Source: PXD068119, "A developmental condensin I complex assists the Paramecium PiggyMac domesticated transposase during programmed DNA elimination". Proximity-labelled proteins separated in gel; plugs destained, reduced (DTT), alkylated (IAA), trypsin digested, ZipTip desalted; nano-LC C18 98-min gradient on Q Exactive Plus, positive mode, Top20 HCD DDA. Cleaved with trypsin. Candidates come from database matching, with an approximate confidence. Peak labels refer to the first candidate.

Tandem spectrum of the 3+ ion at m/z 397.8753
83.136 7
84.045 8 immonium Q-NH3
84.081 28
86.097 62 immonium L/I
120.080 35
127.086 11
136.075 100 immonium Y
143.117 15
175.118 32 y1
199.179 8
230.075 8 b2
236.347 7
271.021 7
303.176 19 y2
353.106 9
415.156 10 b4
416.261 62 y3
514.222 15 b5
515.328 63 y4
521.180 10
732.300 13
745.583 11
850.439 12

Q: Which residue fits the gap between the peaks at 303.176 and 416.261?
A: The spacing of 113.085 matches leucine or isoleucine (L/I), whose residue mass is 113.084.

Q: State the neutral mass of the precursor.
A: M = (m/z − 1.00728) × 3 = 1190.604 Da.

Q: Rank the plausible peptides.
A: DNANVYVIQR
Match confidence: confident, 99%

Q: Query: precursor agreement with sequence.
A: The computed m/z is 397.8754; the error is therefore -0.3 ppm.

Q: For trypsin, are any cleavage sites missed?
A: Count: 0.

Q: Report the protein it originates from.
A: Uncharacterized protein (GSPATT00027785001, A0BDY7), residues 522 to 531 (not unique: other genes encoding it, 1).